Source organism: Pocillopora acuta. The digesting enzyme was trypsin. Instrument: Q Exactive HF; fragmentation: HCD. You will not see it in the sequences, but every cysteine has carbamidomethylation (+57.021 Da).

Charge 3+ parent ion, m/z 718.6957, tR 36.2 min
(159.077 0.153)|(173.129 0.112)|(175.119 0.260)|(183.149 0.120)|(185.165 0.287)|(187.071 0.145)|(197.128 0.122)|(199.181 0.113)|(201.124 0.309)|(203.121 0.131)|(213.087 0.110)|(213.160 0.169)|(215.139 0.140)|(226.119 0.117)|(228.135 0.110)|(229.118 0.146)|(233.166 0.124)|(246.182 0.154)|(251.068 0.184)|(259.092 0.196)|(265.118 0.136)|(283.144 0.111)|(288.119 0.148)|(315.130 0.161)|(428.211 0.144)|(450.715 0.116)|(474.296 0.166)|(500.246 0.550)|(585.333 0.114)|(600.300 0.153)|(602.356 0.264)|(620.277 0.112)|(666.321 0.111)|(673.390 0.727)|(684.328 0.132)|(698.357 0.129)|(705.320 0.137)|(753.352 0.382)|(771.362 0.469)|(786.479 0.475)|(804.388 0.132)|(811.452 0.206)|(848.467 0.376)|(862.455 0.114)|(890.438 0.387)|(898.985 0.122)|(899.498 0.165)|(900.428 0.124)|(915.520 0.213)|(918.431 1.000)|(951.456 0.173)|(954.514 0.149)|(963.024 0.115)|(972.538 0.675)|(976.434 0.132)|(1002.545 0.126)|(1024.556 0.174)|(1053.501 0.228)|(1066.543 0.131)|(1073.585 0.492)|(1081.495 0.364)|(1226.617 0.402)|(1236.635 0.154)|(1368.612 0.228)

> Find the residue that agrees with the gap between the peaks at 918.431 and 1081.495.
Here the gap is 163.064, a match for tyrosine (Y) with its residue mass of 163.063.

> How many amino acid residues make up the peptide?
A total of 19 residues.

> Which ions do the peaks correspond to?
- 918.431: b8
- 673.390: y6
- 972.538: y9
- 500.246: b4
- 1073.585: y10
- 786.479: y7
- 771.362: b7
- 890.438: a8
- 753.352: b7-H2O
- 1081.495: b9
- 201.124: int DI-CO
- 185.165: int IV-CO
- 602.356: y5
- 1053.501: a9
- 1368.612: b12
- 915.520: y8
- 213.160: int IV
- 474.296: y4
- 315.130: int AQD
- 1236.635: y11
- 246.182: y2
- 159.077: int TG
- 954.514: y9-H2O
- 288.119: int TGE
- 229.118: int DI
- 187.071: int GE
- 265.118: int YT
- 684.328: b6
- 900.428: b8-H2O
- 450.715: b8-H2O^2
- 585.333: y5-NH3
- 620.277: b11^2
- 666.321: b6-H2O
- 213.087: int DP

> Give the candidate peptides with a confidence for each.
1. IRDDPSSFYTGELAQDIVK, 0.99

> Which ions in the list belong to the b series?
b4, b6, b7, b8, b9, b11 and b12.